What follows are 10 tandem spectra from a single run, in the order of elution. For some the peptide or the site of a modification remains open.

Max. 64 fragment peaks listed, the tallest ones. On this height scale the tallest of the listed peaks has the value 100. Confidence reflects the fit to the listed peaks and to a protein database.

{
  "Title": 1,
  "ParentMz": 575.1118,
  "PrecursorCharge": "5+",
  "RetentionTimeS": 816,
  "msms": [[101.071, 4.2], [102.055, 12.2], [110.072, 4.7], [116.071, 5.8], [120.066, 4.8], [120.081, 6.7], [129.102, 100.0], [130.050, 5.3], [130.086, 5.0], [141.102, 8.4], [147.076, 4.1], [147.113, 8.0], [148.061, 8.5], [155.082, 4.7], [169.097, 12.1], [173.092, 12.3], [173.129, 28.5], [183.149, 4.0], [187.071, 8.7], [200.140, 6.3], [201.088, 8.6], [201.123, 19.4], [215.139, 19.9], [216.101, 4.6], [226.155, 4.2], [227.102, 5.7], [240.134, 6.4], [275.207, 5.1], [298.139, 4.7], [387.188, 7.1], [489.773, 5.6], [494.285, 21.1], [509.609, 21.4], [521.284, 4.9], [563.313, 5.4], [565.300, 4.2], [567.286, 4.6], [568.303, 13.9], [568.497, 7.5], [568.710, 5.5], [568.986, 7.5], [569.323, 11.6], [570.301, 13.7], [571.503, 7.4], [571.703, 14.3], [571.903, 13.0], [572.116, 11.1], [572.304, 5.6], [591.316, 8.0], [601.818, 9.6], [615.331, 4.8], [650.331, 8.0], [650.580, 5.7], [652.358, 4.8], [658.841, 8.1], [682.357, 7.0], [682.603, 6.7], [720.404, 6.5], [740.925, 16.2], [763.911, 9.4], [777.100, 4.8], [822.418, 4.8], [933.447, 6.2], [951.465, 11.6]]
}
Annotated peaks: none
Best hit: unidentified
Neutral mass: 2870.523 Da

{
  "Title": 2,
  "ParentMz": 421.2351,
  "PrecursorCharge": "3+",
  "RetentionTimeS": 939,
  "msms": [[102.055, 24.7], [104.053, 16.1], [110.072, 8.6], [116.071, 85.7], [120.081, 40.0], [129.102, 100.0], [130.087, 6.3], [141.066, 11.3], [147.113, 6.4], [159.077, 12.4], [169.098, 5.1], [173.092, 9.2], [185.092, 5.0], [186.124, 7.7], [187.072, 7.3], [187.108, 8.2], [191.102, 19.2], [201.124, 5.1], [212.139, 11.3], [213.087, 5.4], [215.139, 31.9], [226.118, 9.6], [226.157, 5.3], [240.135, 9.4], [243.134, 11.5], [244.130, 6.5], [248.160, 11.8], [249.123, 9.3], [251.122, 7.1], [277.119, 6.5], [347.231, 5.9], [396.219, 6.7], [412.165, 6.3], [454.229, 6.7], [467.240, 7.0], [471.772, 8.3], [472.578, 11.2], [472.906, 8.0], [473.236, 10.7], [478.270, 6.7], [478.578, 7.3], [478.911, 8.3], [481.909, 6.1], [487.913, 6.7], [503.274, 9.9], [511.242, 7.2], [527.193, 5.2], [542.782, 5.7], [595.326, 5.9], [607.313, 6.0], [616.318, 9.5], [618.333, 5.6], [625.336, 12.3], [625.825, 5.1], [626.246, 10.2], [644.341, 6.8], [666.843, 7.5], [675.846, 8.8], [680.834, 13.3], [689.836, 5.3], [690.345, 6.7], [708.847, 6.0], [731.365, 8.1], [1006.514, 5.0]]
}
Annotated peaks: none
Best hit: no reliable match
Neutral mass: 1260.683 Da

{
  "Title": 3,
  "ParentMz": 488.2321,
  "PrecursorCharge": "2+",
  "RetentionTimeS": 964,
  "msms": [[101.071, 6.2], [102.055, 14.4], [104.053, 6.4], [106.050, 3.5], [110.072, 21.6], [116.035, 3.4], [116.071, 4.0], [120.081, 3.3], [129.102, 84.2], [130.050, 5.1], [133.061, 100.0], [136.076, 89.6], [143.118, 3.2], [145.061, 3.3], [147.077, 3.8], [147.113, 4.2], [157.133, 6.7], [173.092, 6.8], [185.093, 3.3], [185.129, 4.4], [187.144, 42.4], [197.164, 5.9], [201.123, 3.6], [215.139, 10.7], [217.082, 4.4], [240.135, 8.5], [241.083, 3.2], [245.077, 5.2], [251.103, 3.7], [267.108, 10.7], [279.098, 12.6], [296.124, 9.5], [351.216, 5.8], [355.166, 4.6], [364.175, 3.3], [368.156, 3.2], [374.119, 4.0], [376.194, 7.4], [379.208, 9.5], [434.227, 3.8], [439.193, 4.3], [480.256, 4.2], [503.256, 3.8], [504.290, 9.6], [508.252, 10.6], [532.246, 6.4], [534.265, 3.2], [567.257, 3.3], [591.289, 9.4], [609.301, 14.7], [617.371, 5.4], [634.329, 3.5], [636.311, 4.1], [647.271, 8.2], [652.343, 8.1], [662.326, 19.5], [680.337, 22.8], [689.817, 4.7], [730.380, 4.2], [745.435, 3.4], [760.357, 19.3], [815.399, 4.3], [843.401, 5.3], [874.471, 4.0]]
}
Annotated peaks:
a2 101.07
E immonium 102.06
H immonium 110.07
y1-NH3 116.04
y1 133.06
Y immonium 136.08
internal TA 173.09
internal HE 267.11
y2-NH3 279.10
y2 296.12
a4 351.22
internal HET 368.16
b4 379.21
internal HETA 439.19
a5 480.26
b5 508.25
b6-H2O 591.29
b6 609.30
a7 652.34
b7-H2O 662.33
b7 680.34
b8 843.40
Best hit: AGIHETAYN (0.95)
Modified residues: none; Molecular formula: C42H62N12O15; Source protein: Skeletal muscle alpha-actin (Q6TKP3); Neutral mass: 974.450 Da

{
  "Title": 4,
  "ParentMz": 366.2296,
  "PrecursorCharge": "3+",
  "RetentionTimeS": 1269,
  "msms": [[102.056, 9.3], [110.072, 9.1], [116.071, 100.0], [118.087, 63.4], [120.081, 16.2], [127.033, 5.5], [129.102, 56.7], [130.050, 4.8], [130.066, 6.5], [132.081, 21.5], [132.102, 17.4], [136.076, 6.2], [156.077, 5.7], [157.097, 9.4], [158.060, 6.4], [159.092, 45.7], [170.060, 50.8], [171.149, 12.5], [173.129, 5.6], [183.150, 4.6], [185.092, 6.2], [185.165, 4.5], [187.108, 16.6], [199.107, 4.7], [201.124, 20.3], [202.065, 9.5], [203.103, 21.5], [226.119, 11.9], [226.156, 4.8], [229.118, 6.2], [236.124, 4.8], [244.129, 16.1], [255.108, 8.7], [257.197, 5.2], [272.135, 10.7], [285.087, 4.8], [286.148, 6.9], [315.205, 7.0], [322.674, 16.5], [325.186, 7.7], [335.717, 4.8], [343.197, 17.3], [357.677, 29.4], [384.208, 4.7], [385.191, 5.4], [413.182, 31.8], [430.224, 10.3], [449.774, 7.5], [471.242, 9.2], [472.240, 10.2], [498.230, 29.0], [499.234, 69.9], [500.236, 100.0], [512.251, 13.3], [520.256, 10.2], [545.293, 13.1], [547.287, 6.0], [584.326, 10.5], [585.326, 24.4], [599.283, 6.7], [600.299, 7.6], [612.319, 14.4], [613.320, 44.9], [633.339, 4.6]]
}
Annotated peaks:
a2 171.15
y2 187.11
y3 315.21
y7^2 335.72
y9^2 449.77
Best hit: VVDLAGVKKPA (0.35)
Neutral mass: 1095.667 Da

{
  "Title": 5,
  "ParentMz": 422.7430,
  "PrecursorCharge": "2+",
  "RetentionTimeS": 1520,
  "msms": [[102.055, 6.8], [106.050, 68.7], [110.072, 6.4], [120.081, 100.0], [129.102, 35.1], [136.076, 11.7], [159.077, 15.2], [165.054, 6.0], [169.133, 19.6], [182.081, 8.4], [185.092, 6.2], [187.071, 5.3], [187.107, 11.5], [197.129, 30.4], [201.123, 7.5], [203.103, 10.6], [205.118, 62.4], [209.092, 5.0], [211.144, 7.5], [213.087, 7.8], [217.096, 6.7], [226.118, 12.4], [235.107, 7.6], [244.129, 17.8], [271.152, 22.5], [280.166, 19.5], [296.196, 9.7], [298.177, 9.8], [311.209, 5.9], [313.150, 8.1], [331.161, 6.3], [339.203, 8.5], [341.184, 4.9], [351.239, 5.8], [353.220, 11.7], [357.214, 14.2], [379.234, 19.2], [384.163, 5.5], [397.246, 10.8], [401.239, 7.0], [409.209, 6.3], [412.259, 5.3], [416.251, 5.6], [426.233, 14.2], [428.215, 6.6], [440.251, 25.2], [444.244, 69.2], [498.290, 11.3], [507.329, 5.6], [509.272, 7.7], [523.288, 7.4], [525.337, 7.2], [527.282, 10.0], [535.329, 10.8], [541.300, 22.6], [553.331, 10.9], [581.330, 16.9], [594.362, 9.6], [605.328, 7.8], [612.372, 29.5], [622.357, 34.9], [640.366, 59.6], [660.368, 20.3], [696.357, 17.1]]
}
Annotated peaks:
y1 106.05
y2-H2O 187.11
y2 205.12
b2-H2O 226.12
b2 244.13
b5^2 271.15
internal SLP-H2O 280.17
internal PVV 296.20
internal SLP 298.18
b3-H2O 313.15
b3 331.16
internal SLPV 397.25
y4 401.24
a4 416.25
b4-H2O 426.23
b4 444.24
b5-H2O 523.29
b5 541.30
a6 612.37
b6-H2O 622.36
b6 640.37
Best hit: DKSLPVVS (0.95)
Modified residues: none; Molecular formula: C37H65N9O13; Source protein: Glyceraldehyde-3-phosphate dehydrogenase (D7RF66); Neutral mass: 843.471 Da

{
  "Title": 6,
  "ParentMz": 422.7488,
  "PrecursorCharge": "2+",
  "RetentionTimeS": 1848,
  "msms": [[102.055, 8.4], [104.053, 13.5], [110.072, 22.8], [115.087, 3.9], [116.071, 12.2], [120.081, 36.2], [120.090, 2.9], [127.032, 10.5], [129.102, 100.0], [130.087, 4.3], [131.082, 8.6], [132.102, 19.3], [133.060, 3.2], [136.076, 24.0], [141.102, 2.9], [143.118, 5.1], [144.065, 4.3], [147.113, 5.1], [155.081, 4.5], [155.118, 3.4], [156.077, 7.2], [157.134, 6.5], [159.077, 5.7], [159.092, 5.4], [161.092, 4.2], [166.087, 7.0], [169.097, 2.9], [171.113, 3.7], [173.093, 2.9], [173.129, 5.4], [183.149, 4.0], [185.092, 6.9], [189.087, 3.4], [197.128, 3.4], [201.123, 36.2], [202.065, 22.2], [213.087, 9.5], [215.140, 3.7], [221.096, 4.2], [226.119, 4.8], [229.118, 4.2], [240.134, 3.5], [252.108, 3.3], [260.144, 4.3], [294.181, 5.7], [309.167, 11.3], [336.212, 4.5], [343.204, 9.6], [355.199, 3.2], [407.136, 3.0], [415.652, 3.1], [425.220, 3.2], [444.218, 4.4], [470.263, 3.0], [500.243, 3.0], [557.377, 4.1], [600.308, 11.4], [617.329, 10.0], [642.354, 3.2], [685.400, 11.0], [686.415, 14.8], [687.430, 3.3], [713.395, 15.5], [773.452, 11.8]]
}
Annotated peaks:
E immonium 102.06
a2 131.08
y1 132.10
b2 159.08
b4 444.22
y5 557.38
b6 600.31
a7 685.40
y6 686.42
b7 713.40
y7 773.45
Best hit: ASERVGLL (0.95)
Modified residues: none; Molecular formula: C36H65N11O12; Neutral mass: 843.483 Da

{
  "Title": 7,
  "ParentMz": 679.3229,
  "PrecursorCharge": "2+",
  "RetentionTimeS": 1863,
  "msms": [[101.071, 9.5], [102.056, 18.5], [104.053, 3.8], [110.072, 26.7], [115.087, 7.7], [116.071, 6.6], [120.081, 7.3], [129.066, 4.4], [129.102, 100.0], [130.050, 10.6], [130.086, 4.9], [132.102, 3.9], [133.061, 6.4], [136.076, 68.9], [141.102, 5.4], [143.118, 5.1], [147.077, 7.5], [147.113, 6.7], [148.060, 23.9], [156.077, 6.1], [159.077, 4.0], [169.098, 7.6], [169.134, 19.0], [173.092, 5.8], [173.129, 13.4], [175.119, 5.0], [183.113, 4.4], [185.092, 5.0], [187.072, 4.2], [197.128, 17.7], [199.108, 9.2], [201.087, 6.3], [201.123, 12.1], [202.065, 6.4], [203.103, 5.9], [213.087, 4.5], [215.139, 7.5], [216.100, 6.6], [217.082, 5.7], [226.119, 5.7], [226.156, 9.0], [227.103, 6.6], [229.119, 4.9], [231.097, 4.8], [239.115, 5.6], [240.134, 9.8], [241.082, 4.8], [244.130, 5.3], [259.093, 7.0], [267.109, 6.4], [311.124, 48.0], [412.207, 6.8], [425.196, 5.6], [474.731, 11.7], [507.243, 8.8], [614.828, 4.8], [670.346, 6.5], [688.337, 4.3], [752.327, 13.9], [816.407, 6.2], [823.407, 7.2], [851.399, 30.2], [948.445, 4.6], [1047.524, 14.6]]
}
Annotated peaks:
a2 101.07
E immonium 102.06
H immonium 110.07
b2 129.07
y1-H2O 130.05
Y immonium 136.08
y1 148.06
a3 216.10
y2 311.12
b10^2 474.73
y4 507.24
b8 752.33
a9 823.41
b9 851.40
b10 948.45
b11 1047.52
Best hit: AGDGVTHNVPVYE (0.95)
Modified residues: none; Molecular formula: C59H88N16O21; Source protein: Skeletal muscle alpha-actin (Q6TKP3); Neutral mass: 1356.631 Da

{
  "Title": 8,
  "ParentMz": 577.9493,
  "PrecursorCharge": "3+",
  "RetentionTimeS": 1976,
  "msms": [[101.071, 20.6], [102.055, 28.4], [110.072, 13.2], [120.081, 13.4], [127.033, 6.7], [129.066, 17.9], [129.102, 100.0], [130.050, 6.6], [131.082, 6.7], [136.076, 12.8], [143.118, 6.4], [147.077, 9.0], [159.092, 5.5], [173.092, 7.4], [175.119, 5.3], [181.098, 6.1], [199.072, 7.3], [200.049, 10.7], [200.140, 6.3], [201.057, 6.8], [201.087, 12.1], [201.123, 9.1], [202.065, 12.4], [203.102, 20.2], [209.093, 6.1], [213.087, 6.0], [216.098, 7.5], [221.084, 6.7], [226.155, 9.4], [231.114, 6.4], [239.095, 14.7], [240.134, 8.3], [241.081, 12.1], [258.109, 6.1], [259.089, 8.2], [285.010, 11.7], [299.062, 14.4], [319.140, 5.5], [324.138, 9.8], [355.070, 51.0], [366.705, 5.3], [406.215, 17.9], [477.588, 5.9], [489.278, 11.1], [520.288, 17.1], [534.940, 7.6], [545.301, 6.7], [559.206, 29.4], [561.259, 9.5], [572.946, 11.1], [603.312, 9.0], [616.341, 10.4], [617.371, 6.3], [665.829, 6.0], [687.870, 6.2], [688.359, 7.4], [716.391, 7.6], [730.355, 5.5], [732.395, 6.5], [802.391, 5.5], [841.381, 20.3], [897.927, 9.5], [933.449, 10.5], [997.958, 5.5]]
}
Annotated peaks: none
Best hit: no peptide assigned
Neutral mass: 1730.826 Da

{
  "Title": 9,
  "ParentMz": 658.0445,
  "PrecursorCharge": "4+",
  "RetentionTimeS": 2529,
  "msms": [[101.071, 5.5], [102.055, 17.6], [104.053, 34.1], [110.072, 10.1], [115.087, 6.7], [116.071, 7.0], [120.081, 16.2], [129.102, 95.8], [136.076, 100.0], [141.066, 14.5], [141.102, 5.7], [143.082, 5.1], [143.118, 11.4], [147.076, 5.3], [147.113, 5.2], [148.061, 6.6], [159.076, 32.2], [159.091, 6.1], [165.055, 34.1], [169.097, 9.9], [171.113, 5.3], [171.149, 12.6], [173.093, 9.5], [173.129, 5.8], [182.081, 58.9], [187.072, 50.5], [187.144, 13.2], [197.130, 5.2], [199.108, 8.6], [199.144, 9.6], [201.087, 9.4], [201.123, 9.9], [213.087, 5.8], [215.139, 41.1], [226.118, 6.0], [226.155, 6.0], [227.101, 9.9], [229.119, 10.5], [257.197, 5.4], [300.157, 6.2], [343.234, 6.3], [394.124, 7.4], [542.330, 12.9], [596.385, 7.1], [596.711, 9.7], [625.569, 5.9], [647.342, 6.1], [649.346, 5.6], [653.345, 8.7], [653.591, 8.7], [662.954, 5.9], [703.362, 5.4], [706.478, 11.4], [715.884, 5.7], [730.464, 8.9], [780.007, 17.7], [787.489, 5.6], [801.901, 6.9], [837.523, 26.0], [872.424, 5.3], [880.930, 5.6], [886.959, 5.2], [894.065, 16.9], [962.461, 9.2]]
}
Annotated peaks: none
Best hit: none found
Neutral mass: 2628.149 Da

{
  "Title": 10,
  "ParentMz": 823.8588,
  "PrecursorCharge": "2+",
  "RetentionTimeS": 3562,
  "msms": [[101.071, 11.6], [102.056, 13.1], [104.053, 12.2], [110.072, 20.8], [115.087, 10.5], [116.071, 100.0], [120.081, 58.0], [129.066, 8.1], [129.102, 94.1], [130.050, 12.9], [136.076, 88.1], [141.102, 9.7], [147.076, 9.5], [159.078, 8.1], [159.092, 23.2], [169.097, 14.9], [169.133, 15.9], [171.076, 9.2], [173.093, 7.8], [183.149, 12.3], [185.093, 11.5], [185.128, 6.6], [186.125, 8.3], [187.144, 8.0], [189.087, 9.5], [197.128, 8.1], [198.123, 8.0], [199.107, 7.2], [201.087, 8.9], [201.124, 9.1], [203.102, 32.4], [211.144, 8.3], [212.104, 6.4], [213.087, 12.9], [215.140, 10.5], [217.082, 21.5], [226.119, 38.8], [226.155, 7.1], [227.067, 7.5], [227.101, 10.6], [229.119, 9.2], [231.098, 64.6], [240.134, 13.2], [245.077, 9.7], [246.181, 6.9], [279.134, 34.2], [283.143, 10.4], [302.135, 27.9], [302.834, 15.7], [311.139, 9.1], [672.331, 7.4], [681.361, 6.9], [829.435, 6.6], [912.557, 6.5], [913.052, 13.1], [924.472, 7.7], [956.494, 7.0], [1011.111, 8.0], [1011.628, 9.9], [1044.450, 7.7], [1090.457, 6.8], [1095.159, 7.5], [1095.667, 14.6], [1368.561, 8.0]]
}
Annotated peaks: none
Best hit: unassigned
Neutral mass: 1645.703 Da

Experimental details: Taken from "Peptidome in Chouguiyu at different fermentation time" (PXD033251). The sample was prepared from Siniperca chuatsi. Sample conditions: material: fermented fish (Chouguiyu); treatment: spontaneous fermentation; time: 8 days fermentation; extract: peptide extract (0.01 M HCl, ethanol deproteinised). Data were acquired on peptides that had not been treated with a protease. Acquired on Q Exactive HF with HCD.